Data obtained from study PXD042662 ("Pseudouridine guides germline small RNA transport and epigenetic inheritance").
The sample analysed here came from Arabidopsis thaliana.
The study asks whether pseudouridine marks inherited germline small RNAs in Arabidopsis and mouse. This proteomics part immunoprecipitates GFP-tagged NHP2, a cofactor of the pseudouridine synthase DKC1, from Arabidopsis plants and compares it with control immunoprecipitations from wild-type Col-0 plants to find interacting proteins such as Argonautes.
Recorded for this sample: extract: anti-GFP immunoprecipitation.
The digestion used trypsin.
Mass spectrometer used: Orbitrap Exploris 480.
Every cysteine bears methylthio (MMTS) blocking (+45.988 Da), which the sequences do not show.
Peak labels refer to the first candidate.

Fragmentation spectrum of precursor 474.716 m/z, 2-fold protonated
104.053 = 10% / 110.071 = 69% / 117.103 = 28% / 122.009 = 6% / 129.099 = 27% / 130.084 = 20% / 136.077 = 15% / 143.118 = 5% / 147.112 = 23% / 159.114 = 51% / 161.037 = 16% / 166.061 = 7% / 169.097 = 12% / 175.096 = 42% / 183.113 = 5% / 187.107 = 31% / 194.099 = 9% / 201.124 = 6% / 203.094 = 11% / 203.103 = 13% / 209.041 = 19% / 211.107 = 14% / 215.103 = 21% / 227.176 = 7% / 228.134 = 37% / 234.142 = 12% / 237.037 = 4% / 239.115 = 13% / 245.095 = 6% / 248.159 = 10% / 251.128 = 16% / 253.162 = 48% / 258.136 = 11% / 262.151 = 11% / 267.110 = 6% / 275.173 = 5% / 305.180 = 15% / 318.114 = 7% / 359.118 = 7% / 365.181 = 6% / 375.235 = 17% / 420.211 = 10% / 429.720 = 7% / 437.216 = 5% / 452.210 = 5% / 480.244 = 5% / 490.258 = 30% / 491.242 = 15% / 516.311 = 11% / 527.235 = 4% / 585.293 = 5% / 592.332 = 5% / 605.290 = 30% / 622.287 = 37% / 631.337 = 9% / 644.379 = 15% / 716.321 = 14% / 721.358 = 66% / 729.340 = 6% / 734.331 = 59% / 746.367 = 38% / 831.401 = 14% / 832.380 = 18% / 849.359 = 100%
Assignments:
262.15 → y2
375.24 → y3
490.26 → y4
605.29 → y5
734.33 → y6
849.36 → y7
215.10 → b2
716.32 → y6-H2O
187.11 → a2
Sequences that fit:
* VDEDDLSR [99%]
Chemical formula: C37H61N11O18
Calculated mass: 947.4196 Da
Share of listed intensity explained: 26%
Protein: ESCRT-related protein CHMP1B (CHMP1B, Q9SSM4)
Residues: 187-194
Observed mass: 947.417 Da
Order not fixed by the main ion series: S7-R8
Probable co-eluting peptide: AMDDAGLQK (2+), giving y1 147.11, y2 275.17, b3 318.11, y5 516.31, y6 631.34, y7 746.37